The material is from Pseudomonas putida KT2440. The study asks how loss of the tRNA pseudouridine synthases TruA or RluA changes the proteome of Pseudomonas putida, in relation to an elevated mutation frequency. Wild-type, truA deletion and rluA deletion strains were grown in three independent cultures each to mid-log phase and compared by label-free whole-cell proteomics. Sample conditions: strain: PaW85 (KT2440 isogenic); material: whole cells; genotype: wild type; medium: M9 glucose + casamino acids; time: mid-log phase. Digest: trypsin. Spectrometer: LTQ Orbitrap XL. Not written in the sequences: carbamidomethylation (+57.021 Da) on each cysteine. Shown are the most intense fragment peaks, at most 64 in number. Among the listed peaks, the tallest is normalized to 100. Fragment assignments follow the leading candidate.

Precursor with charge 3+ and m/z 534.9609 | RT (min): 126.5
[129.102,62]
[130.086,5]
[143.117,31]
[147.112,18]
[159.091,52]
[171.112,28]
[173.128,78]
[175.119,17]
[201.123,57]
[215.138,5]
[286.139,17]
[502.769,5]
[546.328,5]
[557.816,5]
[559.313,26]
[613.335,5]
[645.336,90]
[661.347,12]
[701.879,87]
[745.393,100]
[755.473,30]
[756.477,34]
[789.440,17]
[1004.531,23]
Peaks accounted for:
m/z 129.102: y1-18
m/z 130.086: y1-17
m/z 143.117: internal-LG-28
m/z 147.112: y1
m/z 171.112: internal-LG
m/z 173.128: a2
m/z 201.123: b2
m/z 286.139: internal-LGD
m/z 502.769: y10^2+
m/z 546.328: y6
m/z 559.313: y11^2+
m/z 645.336: y13^2+
m/z 661.347: y7
m/z 701.879: y14^2+
m/z 745.393: y15^2+
m/z 789.440: y8
m/z 1004.531: y10
Best match: LSLGDLSQKDATGGLK
Chance of being right: 99%
Modified residues: none
Elemental formula: C68H119N19O25
Calculated monoisotopic mass: 1601.8625 Da
Mass error: -1.0 ppm
Intensity explained: 82%
Neutral mass: 1601.861 Da
Cleavage: one end was not made by the enzyme